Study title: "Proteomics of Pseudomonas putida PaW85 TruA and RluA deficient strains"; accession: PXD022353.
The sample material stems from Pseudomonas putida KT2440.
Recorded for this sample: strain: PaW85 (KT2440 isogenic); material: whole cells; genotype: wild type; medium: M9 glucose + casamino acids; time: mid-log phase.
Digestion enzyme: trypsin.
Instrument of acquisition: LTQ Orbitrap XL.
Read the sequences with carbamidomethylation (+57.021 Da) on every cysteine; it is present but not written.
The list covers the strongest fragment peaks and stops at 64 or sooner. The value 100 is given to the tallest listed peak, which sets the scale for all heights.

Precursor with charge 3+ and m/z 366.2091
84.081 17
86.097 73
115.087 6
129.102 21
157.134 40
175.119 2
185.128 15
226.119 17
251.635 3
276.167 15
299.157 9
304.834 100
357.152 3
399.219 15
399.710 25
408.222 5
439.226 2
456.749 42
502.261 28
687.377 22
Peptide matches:
  LAPQGKPETR [65%]
  LAPKANPETR [35%]
More than one peptide fits the precursor and some of the fragments.
Observed mass: 1095.605 Da
Assigned peaks (top candidate): 84.081 Imm-K-NH3, 86.097 Imm-L/I, 157.134 a2, 175.119 y1, 185.128 b2, 226.119 internal PQ, 251.635 y4++, 276.167 y2, 304.834 y8+++, 399.219 y7-H2O++, 399.710 y7-NH3++, 408.222 y7++, 456.749 y8++, 502.261 y4, 687.377 y6